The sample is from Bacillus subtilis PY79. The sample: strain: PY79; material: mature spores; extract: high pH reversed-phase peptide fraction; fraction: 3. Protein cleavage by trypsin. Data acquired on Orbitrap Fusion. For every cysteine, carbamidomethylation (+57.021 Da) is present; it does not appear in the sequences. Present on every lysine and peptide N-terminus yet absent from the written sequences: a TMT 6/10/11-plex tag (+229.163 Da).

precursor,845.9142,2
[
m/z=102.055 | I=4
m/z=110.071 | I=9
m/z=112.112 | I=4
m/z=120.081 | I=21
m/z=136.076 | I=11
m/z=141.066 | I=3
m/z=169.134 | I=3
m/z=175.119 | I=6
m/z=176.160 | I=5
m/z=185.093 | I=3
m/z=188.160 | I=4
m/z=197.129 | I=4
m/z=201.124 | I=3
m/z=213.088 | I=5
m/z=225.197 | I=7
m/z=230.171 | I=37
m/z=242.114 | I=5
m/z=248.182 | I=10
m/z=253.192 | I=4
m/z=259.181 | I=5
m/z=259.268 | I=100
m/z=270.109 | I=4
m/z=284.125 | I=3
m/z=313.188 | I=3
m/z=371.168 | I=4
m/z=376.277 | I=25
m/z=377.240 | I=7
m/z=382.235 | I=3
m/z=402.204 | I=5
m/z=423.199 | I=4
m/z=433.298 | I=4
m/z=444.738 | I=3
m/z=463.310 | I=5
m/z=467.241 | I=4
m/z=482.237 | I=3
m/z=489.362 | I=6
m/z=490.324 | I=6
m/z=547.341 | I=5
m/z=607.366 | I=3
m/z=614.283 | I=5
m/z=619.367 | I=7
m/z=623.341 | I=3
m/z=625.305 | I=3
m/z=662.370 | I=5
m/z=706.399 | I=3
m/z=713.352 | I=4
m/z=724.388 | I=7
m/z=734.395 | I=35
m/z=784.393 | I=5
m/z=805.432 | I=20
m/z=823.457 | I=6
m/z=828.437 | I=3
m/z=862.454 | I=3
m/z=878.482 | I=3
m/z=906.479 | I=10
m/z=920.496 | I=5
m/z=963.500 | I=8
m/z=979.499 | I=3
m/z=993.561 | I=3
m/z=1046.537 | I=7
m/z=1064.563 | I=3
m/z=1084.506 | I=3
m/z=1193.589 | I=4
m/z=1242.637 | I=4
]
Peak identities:
377.24: b1 +F
490.32: b2 +L
619.37: b3 +E
734.40: b4 +D
805.43: b5 +A
906.48: b6 +T
963.50: b7 +G
1193.59: b9 +TE
1046.54: b8-18
706.40: a4
878.48: a6
102.06: imm(E)
120.08: imm(F)
230.17: whole tag
Putative peptide: FLEDATGTEANFF (confident, 99%)
PTMs: only the fixed ones
Share of listed intensity explained: 34%
Species: Bacillus subtilis
Specificity: one end was not made by the enzyme